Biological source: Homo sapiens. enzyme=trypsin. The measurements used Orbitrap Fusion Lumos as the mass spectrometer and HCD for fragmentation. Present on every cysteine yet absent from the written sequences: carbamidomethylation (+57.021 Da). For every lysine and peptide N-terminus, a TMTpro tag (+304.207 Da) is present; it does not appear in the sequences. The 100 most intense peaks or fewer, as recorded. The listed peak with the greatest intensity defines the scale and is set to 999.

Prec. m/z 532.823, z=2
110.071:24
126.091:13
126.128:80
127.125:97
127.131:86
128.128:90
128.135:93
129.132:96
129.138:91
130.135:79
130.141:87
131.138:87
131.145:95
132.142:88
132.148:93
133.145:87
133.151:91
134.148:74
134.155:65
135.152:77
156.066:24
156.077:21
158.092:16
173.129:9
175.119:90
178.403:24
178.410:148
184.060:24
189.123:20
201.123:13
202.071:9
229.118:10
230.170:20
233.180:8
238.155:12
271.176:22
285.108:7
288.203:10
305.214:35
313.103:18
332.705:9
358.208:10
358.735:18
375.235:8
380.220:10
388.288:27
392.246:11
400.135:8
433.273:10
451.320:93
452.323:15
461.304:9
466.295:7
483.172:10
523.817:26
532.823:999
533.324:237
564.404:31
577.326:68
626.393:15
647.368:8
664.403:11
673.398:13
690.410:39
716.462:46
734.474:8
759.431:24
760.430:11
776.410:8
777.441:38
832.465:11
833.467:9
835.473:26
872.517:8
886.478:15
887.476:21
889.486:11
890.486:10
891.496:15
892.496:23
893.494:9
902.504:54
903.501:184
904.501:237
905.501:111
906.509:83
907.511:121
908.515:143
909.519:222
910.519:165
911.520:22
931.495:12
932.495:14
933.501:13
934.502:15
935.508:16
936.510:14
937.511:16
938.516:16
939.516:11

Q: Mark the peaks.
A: 175.119 -> y1, 288.203 -> y2, 375.235 -> y3, 673.398 -> y6, 392.246 -> b1, 577.326 -> b3, 690.410 -> b4, 777.441 -> b5, 158.092 -> y1-17, 271.176 -> y2-17, 358.208 -> y3-17, 759.431 -> b5-18, 872.517 -> b6-18, 523.817 -> p-18(2+), 532.823 -> p(2+), 305.214 -> whole tag, 126.128 -> reporter, 127.125 -> reporter, 127.131 -> reporter, 128.128 -> reporter, 128.135 -> reporter, 129.132 -> reporter, 129.138 -> reporter, 130.135 -> reporter, 130.141 -> reporter, 131.138 -> reporter, 131.145 -> reporter, 132.142 -> reporter, 132.148 -> reporter, 133.145 -> reporter, 133.151 -> reporter, 134.148 -> reporter, 134.155 -> reporter, 135.152 -> reporter, 533.324 -> p(2+)+i, 760.430 -> b5-18+i

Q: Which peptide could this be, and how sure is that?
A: SGQLSLR
Confidence: 99%

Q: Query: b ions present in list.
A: b1, b3, b4 and b5.

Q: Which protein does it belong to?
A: Biotin--protein ligase (HLCS, P50747), residues 415 to 421.